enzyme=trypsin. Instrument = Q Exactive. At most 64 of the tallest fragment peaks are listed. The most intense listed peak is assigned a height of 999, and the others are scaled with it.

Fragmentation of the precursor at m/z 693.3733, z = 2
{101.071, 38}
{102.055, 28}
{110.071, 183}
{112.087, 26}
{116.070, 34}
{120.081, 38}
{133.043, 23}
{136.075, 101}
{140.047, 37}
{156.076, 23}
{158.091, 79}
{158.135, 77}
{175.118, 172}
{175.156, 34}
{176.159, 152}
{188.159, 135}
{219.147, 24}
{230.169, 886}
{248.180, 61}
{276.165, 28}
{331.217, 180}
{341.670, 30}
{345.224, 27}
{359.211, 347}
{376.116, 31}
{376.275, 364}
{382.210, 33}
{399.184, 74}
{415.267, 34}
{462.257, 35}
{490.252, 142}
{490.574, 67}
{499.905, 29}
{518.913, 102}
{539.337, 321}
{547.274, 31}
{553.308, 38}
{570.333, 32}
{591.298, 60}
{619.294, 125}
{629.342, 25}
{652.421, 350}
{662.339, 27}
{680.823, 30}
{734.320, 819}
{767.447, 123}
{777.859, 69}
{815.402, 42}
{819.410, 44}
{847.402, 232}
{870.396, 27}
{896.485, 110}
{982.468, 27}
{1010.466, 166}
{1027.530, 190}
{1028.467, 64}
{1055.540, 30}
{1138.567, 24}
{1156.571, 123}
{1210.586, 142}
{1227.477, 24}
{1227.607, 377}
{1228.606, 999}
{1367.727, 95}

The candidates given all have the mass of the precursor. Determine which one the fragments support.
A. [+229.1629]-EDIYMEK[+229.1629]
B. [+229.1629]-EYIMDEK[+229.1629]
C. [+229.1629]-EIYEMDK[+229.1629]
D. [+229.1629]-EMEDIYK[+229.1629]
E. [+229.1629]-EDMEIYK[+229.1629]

The answer is D.

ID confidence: 99%
Matched peaks:
- 102.055: immonium E
- 136.075: immonium Y
- 230.169: tag ion
- 331.217: a1
- 359.211: b1
- 376.116: internal MED
- 376.275: y1
- 462.257: a2
- 490.252: b2
- 539.337: y2
- 591.298: a3
- 619.294: b3
- 652.421: y3
- 734.320: b4
- 767.447: y4
- 819.410: a5
- 847.402: b5
- 896.485: y5
- 982.468: a6
- 1010.466: b6
- 1027.530: y6